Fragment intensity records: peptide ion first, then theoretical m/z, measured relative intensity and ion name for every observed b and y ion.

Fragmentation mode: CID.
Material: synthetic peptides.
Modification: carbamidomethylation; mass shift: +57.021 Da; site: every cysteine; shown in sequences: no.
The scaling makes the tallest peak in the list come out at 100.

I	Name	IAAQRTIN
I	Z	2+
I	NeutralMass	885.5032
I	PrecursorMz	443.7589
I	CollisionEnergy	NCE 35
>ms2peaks
133.0608 9 (y1)
185.1284 39 (b2)
246.1448 4 (y2)
256.1656 8 (b3)
270.6663 2 (b5 2+)
316.1797 4 (y5 2+)
321.1901 11 (b6 2+)
347.1925 4 (y3)
351.6983 36 (y6 2+)
377.7321 66 (b7 2+)
384.2242 11 (b4)
387.2169 10 (y7 2+)
503.2936 13 (y4)
540.3253 13 (b5)
631.3522 21 (y5)
641.3729 18 (b6)
702.3893 100 (y6)
754.4570 58 (b7)
773.4265 12 (y7)
END

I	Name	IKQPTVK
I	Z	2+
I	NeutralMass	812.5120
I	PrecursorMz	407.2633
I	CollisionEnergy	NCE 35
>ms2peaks
147.1128 11 (y1)
222.6445 3 (y4 2+)
234.1525 1 (b4 2+)
242.1863 58 (b2)
246.1812 6 (y2)
284.6763 10 (b5 2+)
286.6738 6 (y5 2+)
334.2105 4 (b6 2+)
347.2289 18 (y3)
350.7213 51 (y6 2+)
370.2449 48 (b3)
444.2816 65 (y4)
467.2976 3 (b4)
568.3453 11 (b5)
572.3402 100 (y5)
667.4138 11 (b6)
700.4352 17 (y6)
END

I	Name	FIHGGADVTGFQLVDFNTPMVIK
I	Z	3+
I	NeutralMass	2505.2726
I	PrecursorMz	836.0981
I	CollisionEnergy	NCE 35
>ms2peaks
260.1969 8 (y2)
261.1598 2 (b2)
359.2653 4 (y3)
398.2187 2 (b3)
455.2401 1 (b4)
478.2352 2 (b10 2+)
490.3058 2 (y4)
512.2616 1 (b5)
532.7759 1 (y9 2+)
551.7695 2 (b11 2+)
582.3101 3 (y10 2+)
583.2987 4 (b6)
587.3585 45 (y5)
615.7988 22 (b12 2+)
638.8521 4 (y11 2+)
672.3408 55 (b13 2+)
688.4062 25 (y6)
698.3256 2 (b7)
702.8814 3 (y12 2+)
721.8750 43 (b14 2+)
776.4156 2 (y13 2+)
779.3884 70 (b15 2+)
797.3940 7 (b8)
802.4492 27 (y7)
804.9263 13 (y14 2+)
852.9227 22 (b16 2+)
855.4502 1 (y15 2+)
898.4418 4 (b9)
904.9844 1 (y16 2+)
909.9441 30 (b17 2+)
949.5176 26 (y8)
955.4632 4 (b10)
960.4680 66 (b18 2+)
962.4979 2 (y17 2+)
1026.5271 2 (y19 2+)
1064.5444 55 (y9)
1074.5145 17 (b20 2+)
1102.5316 4 (b11)
1123.5674 31 (y21 2+)
1163.6129 28 (y10)
1180.5908 100 (b22 2+)
1230.5902 5 (b12)
1276.6970 6 (y11)
1343.6743 5 (b13)
1442.7427 3 (b14)
END

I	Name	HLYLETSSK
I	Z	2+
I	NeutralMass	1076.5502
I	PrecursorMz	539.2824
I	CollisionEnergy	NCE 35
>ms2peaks
234.1448 3 (y2)
251.1503 38 (b2)
321.1768 1 (y3)
414.2136 6 (b3)
422.2245 11 (y4)
527.2977 2 (b4)
551.2672 3 (y5)
656.3402 9 (b5)
664.3512 14 (y6)
757.3879 2 (b6)
827.4146 100 (y7)
844.4199 2 (b7)
931.4520 2 (b8)
940.4986 22 (y8)
END